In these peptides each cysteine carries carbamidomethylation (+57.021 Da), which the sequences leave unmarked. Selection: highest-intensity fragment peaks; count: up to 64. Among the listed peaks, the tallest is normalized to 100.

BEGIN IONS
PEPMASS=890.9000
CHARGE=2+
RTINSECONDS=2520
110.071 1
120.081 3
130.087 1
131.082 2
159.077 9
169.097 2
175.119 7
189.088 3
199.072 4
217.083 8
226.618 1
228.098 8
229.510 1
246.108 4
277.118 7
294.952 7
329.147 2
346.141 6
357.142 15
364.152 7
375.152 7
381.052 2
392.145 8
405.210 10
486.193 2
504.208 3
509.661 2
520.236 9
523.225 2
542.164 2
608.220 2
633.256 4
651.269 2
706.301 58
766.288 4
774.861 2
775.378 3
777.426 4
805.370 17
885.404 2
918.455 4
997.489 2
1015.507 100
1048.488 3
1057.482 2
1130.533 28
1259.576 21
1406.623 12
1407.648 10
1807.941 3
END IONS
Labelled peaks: y1 175.119; y3 405.210; y4 520.236; y6 706.301; y7 805.370; y8 918.455; y9 1015.507; y10 1130.533; y11 1259.576; b2 159.077; b3 246.108; b4 375.152; b6 651.269; b7 766.288; y9-H2O 997.489; b3-H2O 228.098; b4-H2O 357.142; b5-H2O 504.208; b6-H2O 633.256; b10-H2O 1057.482; a2 131.082; internal SE-CO 189.088; internal SE-H2O 199.072; internal SE 217.083; internal EF 277.118; internal SEF-H2O 346.141; internal SEF 364.152; internal FED 392.145; Imm-F 120.081
Peptide call: SASEFEDPLVGEDTER 0.99
Calculated monoisotopic mass: 1779.7799 Da | Explained intensity: 85% | Source protein: Squalene synthase (FDFT1, P37268) | Precursor neutral mass: 1779.785 Da

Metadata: This one is from Homo sapiens. Fragment ions were generated by HCD.